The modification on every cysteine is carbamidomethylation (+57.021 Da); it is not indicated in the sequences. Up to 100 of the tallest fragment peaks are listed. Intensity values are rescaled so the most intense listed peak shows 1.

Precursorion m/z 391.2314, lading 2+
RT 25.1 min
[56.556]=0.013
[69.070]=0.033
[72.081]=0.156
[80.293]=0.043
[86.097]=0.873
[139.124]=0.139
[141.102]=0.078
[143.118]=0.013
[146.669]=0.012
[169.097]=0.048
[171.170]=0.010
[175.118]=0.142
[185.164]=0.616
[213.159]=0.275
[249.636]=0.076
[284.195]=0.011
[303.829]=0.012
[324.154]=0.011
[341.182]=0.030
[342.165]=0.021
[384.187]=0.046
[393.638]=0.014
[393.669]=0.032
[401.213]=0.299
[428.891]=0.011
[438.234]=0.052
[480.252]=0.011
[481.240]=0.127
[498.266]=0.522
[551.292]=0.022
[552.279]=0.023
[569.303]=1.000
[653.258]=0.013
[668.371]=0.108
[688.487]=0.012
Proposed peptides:
1. IVAPPER	0.99
Calculated mass: 780.4494 Da
Error: -1.5 ppm
Backbone bonds with an ion: 5 of 6
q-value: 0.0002
Precursor neutral mass: 780.448 Da
Peaks accounted for: 72.08 is imm. V, 86.10 is imm. L/I, 141.10 is internal AP-CO, 169.10 is internal AP, 175.12 is y1, 185.16 is a2, 213.16 is b2, 249.64 is y4^2, 284.20 is b3, 324.15 is internal PPE, 384.19 is y3-NH3, 401.21 is y3, 480.25 is y4-H2O, 481.24 is y4-NH3, 498.27 is y4, 551.29 is y5-H2O, 552.28 is y5-NH3, 569.30 is y5, 668.37 is y6

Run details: Sample organism: Schistosoma mansoni. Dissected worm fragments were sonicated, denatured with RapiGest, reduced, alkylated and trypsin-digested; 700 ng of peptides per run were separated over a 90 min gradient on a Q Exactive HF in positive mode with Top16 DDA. The sample: material: esophageal fragment of adult worm; time: adult, 45 days after mouse infection. Digestion was done with trypsin. Acquired on Q Exactive HF.